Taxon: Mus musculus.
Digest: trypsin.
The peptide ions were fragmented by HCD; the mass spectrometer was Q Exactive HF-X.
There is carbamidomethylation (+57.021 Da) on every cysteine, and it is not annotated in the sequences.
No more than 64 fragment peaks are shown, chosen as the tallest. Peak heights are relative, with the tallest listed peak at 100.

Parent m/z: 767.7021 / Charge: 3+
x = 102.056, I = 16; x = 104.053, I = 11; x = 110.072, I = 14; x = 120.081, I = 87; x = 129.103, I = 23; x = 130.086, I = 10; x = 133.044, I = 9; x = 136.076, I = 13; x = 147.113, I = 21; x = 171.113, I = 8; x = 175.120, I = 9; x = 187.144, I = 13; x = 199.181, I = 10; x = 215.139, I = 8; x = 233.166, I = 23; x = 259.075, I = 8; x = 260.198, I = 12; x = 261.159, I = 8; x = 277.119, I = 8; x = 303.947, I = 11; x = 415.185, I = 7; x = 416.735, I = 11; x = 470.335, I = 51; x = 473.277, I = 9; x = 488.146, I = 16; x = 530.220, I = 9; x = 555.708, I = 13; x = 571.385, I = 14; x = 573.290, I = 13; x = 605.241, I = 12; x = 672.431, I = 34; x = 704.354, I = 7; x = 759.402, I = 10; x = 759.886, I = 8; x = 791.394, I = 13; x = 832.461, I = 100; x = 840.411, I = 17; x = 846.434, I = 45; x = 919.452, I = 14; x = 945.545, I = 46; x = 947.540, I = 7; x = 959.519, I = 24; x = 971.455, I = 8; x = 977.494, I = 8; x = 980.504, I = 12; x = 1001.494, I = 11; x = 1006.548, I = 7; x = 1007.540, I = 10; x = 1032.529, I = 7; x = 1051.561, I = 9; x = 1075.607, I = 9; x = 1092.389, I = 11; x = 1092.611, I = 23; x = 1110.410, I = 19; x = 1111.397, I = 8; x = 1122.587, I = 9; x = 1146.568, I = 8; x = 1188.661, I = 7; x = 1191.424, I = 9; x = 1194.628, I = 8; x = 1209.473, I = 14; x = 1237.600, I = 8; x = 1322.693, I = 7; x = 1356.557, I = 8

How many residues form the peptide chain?
Its length is 19 residues.

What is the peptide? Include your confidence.
EM[+15.9949]NDMKDTEVFICTTPLLK
Probability correct: 0.98
Also possible: nothing close

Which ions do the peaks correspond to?
102.06 → a1
104.05 → imm. M
120.08 → imm. F
129.10 → y1-H2O
130.09 → y1-NH3
133.04 → imm. C(cam)
147.11 → y1
187.14 → y3 2+
233.17 → internal FI-CO
259.08 → b2-H2O
260.20 → y2
261.16 → internal FI
416.74 → y7 2+
470.34 → y4
473.28 → y8 2+
488.15 → b4-H2O
555.71 → b9 2+
571.39 → y5
605.24 → b10 2+
672.43 → y6
832.46 → y7
945.55 → y8
1092.61 → y9
1110.41 → b9
1209.47 → b10
1356.56 → b11